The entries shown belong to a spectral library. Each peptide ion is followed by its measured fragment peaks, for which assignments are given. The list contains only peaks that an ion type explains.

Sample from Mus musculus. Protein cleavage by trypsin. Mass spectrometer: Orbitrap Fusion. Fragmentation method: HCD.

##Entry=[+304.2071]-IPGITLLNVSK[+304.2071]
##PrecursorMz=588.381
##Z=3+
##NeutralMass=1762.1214
m/z           Abundance [%] assignment
=========================================
155.082       5             int(PG)
187.145       8             int(IT-CO)
215.140       9             int(IT)
228.135       7             int(LN)
305.216       14            cleaved tag
369.215       7             int(PGIT)
390.306       11            a1
418.302       100           b1
451.323       67            y1
538.356       81            y2
572.377       26            b3
637.424       16            y3
657.467       8             a4
685.462       31            b4
734.438       8             y4-NH3
751.468       34            y4
768.499       64            b5-H2O
786.510       52            b5
847.523       10            y5-NH3
881.584       7             b6-H2O
899.595       26            b6
Match probability: 99%

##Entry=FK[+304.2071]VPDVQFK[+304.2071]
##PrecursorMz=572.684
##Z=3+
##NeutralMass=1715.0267
m/z           Abundance [%] assignment
=========================================
101.071       5             Imm-Q
120.081       18            Imm-F
185.092       19            int(PD-CO)
187.108       7             int(DV-CO)
213.087       89            int(PD)
215.103       4             int(DV)
228.134       6             int(VQ)
290.693       3             b2++
305.215       29            cleaved tag
312.156       36            int(VPD)
380.240       3             b4-NH3++
440.215       13            int(PDVQ)
446.268       6             b5++
451.321       75            y1
504.381       3             int(K[+304.2071]V-CO)
519.303       10            y6++
532.379       10            int(K[+304.2071]V)
552.387       4             a2
563.352       11            b2-NH3
580.379       100           b2
598.390       89            y2
651.452       23            a3
679.448       57            b3
708.435       11            y3-H2O
709.422       24            y3-NH3
726.448       33            y3
744.454       3             int(K[+304.2071]VPD)
825.517       12            y4
891.529       10            b5
923.515       4             y5-NH3
940.543       11            y5
1037.594      8             y6
Match probability: 99%

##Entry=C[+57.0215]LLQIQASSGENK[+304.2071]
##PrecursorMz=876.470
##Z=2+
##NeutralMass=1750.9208
m/z           Abundance [%] assignment
=========================================
101.071       6             Imm-Q
242.151       38            int(LQ)
246.128       87            a2
274.124       100           b2
305.216       14            cleaved tag
355.235       11            int(LLQ)
359.213       8             a3
369.196       7             b3-H2O
387.209       69            b3
451.323       31            y1
498.242       10            b4-NH3
515.269       27            b4
565.367       39            y2
676.401       6             y3-H2O
751.433       26            y4
838.466       26            y5
925.497       53            y6
996.536       39            y7
1107.575      23            y8-NH3
1124.594      27            y8
1237.680      12            y9
1238.682      14            y9 isotope
Match probability: 99%

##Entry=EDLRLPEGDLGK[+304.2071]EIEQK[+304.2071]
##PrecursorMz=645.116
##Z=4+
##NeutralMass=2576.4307
m/z           Abundance [%] assignment
=========================================
102.055       15            a1
281.680       13            y2-NH3++
305.215       36            cleaved tag
399.152       10            int(PEGD)
451.321       100           y1
496.253       9             b4-H2O
514.264       8             b4
561.368       8             y2-H2O
562.354       27            y2-NH3
579.381       43            y2
609.337       15            b5-H2O
619.375       24            int(GK[+304.2071]E)
690.412       13            y3-H2O
708.423       35            y3
720.440       12            y7++
732.461       6             int(LGK[+304.2071]E)
814.454       19            b12++
821.506       6             y4
869.970       8             b13-H2O++
878.976       39            b13++
1007.482      20            b9-H2O
1025.491      51            b9
Match probability: 99%

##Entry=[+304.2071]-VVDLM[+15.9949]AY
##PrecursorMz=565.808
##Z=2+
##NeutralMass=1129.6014
m/z           Abundance [%] assignment
=========================================
136.076       9             Imm-Y
182.081       22            y1
191.085       5             int(M[+15.9949]A-CO)
219.080       3             int(M[+15.9949]A)
253.118       9             y2
261.127       1             int(LM[+15.9949])
305.215       3             cleaved tag
336.156       3             y3-CH4SO
376.289       4             a1
404.284       18            b1
475.358       1             a2
503.353       11            b2
533.810       6             p-CH4SO++
590.383       2             a3
618.380       100           b3
703.468       5             a4
731.464       67            b4
814.501       5             b5-CH4SO
878.498       6             b5
Match probability: 99%